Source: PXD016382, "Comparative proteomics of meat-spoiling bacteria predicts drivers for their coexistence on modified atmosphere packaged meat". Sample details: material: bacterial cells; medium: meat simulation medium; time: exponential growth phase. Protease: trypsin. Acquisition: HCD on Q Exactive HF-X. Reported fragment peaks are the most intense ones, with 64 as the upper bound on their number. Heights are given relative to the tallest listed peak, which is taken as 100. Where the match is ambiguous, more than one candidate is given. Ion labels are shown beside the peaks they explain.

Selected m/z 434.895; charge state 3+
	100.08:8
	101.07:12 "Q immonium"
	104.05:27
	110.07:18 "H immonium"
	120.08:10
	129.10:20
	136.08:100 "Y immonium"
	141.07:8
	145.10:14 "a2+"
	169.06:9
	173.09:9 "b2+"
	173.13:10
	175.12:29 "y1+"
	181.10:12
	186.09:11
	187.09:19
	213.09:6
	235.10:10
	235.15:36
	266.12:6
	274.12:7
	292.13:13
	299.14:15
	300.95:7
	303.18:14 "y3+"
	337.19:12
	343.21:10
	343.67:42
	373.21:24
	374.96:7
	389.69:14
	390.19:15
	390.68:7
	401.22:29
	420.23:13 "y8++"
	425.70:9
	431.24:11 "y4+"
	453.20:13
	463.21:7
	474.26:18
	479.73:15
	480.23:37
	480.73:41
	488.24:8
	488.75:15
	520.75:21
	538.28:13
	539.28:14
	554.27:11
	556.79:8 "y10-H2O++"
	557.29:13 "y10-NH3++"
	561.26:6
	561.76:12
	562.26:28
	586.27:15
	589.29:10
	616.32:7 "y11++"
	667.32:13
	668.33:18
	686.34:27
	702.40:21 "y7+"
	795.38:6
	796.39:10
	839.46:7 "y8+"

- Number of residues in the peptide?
  Number of residues: 12.

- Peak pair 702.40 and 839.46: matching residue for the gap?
  The separation is 137.06, consistent with histidine (H) at residue mass 137.06.

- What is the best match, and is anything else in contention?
  ATQYHGTLQAGR
ID confidence: confident